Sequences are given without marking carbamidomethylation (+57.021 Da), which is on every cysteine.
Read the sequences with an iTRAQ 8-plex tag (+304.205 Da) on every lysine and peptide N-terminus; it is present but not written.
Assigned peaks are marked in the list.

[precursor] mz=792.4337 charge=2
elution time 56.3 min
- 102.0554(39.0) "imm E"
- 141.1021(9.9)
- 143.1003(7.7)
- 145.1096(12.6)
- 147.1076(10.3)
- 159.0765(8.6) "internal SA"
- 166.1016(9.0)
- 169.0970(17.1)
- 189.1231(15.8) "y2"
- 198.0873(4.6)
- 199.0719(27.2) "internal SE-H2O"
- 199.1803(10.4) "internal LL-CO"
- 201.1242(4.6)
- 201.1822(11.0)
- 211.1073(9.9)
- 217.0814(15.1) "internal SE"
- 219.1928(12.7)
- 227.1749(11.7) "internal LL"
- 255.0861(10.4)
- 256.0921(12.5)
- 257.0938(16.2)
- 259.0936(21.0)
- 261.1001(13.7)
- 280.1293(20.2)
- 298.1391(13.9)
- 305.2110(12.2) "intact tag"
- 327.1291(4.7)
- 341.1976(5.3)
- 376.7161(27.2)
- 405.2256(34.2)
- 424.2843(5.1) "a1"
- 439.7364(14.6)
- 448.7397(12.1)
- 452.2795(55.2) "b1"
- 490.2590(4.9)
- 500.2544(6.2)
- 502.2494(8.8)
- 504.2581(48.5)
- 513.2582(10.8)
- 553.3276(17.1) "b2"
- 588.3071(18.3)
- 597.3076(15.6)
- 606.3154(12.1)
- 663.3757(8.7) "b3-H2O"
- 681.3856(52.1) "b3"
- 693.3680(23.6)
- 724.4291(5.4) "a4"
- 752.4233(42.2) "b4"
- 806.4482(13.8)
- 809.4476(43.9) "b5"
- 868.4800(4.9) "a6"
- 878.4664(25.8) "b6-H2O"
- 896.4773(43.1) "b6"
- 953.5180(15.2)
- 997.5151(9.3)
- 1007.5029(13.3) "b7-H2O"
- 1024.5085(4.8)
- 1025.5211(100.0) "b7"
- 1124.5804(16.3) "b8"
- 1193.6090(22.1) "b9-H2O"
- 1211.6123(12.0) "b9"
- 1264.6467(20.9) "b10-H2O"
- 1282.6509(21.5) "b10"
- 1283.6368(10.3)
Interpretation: FTQAGSEVSALLG - firm
PTMs: only the fixed ones | Molecular formula: C63[13C]7H114N17[15N]O23 | Monoisotopic mass: 1582.8509 Da | Precursor error: +1.2 ppm | Specificity: one end was not made by the enzyme | Residues whose order the peaks leave open: L12-G13

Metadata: Peptides were generated by digestion with trypsin. The measurements were made on Q Exactive.